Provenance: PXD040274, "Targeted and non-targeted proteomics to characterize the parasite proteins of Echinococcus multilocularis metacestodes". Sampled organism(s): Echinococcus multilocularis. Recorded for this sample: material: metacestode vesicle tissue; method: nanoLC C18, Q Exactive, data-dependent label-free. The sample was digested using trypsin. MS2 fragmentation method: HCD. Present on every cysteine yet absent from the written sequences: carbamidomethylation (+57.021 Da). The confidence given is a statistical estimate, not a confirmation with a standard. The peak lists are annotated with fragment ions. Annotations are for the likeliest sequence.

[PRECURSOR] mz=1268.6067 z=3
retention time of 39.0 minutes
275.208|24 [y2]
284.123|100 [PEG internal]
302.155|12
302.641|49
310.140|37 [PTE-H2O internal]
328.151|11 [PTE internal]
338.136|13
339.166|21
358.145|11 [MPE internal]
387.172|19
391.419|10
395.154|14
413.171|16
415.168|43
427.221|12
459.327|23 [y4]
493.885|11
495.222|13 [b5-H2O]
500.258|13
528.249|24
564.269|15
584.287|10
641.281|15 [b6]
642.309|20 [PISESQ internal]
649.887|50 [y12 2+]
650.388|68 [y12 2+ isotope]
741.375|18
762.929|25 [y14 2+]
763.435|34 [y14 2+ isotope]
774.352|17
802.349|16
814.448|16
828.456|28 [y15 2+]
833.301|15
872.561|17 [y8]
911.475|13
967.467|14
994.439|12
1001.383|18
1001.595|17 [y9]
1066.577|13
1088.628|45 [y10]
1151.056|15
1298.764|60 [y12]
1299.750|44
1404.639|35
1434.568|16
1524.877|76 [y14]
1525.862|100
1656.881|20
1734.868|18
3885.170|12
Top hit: ANPTEQMDDSVGVEEPEGM[Oxidation]LMPEPISESQVVALKK via the M+3 peak [weak]; or ANPTEQM[Oxidation]DDSVGVEEPEGMLMPEPISESQVVALKK via the M+3 peak [very weak]
Same sequence; the site is what is uncertain.
From protein: Calpain A (EmuJ_000911200, A0A068Y9K5)
Location: 571-605
Organism: Echinococcus multilocularis
Neutral mass: 3802.798 Da (M+3 peak)